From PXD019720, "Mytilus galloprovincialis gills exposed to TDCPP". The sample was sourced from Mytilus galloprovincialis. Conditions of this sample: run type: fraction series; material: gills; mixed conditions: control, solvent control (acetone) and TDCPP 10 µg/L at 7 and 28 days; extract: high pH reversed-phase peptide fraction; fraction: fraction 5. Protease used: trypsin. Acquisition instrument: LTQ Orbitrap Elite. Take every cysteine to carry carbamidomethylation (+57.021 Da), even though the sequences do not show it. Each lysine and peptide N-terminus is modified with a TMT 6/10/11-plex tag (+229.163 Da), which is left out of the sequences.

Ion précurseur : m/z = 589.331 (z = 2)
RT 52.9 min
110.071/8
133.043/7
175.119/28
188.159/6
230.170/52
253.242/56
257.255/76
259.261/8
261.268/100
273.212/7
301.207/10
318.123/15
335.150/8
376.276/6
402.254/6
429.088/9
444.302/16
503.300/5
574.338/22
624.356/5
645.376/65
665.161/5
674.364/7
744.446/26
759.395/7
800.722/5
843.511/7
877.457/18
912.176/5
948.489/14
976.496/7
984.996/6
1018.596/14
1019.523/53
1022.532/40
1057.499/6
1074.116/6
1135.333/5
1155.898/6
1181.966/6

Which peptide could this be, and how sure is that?
ATTAAVVCR
P(correct): 0.99

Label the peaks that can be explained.
- 645.376: b5
- 230.170: tag ion
- 175.119: y1
- 744.446: b6
- 574.338: b4
- 877.457: y8
- 318.123: y2-NH3
- 301.207: b1
- 335.150: y2
- 133.043: immonium C(cam)
- 273.212: a1
- 843.511: b7
- 402.254: b2
- 503.300: b3

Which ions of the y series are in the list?
y1, y2 and y8.

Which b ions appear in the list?
b1, b2, b3, b4, b5, b6 and b7.

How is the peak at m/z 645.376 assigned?
For m/z 645.376, the assignment is b5: the first 5 residues (ATTAA), charge 1+.